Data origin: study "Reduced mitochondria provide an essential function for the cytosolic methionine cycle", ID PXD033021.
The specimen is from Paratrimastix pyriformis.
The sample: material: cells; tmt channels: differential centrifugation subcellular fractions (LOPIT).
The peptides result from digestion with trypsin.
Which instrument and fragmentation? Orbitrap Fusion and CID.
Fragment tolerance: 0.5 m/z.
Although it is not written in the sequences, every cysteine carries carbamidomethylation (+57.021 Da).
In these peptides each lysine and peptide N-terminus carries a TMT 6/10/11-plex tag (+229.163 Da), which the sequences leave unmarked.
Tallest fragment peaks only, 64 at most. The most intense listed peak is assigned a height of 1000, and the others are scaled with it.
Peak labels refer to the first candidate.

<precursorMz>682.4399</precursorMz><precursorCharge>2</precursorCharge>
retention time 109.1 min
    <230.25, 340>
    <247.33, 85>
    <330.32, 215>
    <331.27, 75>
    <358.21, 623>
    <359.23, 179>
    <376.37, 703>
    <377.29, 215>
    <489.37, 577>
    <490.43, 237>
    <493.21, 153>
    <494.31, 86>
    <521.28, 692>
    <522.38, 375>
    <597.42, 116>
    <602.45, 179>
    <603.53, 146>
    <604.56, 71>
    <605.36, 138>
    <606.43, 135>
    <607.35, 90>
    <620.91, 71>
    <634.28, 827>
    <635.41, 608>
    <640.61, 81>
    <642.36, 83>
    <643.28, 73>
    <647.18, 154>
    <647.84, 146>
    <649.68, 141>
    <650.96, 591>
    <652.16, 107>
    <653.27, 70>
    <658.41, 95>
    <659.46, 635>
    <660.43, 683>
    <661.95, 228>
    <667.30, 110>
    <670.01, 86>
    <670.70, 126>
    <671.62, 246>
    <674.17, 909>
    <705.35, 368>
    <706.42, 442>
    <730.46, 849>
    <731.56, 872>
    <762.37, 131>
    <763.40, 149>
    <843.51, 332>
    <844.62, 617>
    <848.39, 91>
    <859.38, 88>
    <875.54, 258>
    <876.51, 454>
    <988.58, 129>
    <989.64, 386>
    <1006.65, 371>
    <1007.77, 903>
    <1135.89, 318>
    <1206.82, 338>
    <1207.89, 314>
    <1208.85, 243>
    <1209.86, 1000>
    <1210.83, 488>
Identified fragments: [(376.37, "y1"), (659.46, "y4"), (358.21, "b1"), (489.37, "y2"), (1006.65, "y7"), (705.35, "b4"), (875.54, "b6"), (490.43, "y2 M+1"), (330.32, "a1 or y4 2+"), (377.29, "y1 M+1"), (988.58, "b7"), (642.36, "y4-NH3")]
Proposed sequence: QLAYVAIK, 0.75 / QLYAVAIK, 0.05 / anything else, 0.20
The peaks leave doubt about the order of one residue pair.
Observed mass: 1362.865 Da